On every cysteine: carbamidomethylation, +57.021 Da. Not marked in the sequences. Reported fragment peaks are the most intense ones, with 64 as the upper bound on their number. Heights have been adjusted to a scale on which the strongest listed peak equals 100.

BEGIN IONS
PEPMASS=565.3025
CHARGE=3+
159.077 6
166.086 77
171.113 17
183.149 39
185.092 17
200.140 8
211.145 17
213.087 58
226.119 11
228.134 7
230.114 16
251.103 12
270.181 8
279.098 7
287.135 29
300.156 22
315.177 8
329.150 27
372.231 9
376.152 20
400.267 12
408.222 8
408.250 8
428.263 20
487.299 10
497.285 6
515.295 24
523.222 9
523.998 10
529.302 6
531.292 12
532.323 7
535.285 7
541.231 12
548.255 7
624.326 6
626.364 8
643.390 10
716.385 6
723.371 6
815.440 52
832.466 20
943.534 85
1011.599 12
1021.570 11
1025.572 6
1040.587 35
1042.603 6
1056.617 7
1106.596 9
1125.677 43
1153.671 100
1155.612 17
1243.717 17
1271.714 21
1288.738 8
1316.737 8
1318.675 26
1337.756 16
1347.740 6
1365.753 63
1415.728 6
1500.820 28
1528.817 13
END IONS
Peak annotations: 166.086: y1, 329.150: y2, 541.231: y4, 315.177: b3, 428.263: b4, 515.295: b5, 643.390: b6, 815.440: b8, 408.222: b8 2+, 943.534: b9, 1040.587: b10, 1153.671: b11, 1365.753: b13, 1528.817: b14, 523.222: y4-H2O, 497.285: b5-H2O, 626.364: b6-NH3, 1347.740: b13-H2O, 400.267: a4, 487.299: a5, 1125.677: a11, 1337.756: a13, 1500.820: a14, 159.077: int. GT, 183.149: int. PI-CO, 185.092: int. PD-CO, 211.145: int. PI, 213.087: int. PD, 251.103: int. DY-CO, 279.098: int. DY, 376.152: int. PDY
Best hit: RGTISKGDKPIPDYF, confident
Monoisotopic mass: 1692.8835 Da | Intensity explained: 69% | Source protein: Probable NADH dehydrogenase [ubiquinone] 1 beta subcomplex subunit 2, mitochondrial (ndub-2, Q20412) | Protein positions: 67-81 | Organism: Caenorhabditis elegans | Precursor neutral mass: 1692.886 Da | Stretches of unproven order: R1-T3, G7-D8, P12-D13

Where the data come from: Sample organism: Caenorhabditis elegans. Proteolytic enzyme: chymotrypsin.